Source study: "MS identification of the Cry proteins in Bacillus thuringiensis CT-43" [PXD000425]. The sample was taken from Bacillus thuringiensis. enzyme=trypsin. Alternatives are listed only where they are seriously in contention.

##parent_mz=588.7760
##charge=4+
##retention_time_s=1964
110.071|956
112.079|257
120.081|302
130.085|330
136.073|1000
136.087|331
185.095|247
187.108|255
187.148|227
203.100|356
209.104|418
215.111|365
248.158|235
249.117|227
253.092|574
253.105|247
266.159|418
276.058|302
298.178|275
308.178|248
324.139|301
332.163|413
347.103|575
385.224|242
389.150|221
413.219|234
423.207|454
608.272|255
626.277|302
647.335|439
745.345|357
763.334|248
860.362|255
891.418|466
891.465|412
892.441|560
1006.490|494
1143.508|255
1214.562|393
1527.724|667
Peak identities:
m/z 413.219: y3
m/z 891.418: y7
m/z 1143.508: y9
m/z 1214.562: y10
m/z 203.100: b2
m/z 130.085: y1-NH3
m/z 266.159: y2-H2O
m/z 185.095: b2-H2O
m/z 298.178: b3-H2O
m/z 110.071: immonium H
m/z 120.081: immonium F
m/z 136.073: immonium Y
Suggested sequence: TTIC(cam)DAYNVVAHDPFSFEHK with an M+1 precursor
Confidence in the match: 0.50
Lower-ranked matches: TTNC(cam)DAYNVVAHDPFSFEHK - 0.35; none of these - 0.15
Different peptides fit this precursor.
Precursor neutral mass: 2351.075 Da (M+1 peak)